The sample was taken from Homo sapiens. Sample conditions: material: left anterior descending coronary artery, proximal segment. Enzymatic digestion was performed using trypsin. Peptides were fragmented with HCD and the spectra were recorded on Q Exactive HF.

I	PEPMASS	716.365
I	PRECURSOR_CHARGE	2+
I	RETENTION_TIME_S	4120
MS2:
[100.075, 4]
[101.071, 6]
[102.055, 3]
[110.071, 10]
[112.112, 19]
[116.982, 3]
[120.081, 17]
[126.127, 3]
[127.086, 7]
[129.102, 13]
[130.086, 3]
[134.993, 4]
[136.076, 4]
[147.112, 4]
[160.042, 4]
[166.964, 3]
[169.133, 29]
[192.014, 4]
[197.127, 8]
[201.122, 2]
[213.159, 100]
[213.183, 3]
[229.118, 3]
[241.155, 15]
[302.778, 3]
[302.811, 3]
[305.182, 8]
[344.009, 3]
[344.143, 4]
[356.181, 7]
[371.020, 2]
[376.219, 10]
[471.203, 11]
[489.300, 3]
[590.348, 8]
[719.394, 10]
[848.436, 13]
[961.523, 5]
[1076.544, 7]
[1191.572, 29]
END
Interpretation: (+26.02)-TIDDLEETLASAK (70%)
Assignments: a1 100.075, imm E 102.055, y1-H2O 129.102, y1-NH3 130.086, y1 147.112, y2-NH3 201.122, a2 213.159, int. ID 229.118, b2 241.155, y3 305.182, int. IDD 344.143, b3 356.181, y4 376.219, b4 471.203, y5 489.300, y6 590.348, y7 719.394, y8 848.436, y9 961.523, y10 1076.544, y11 1191.572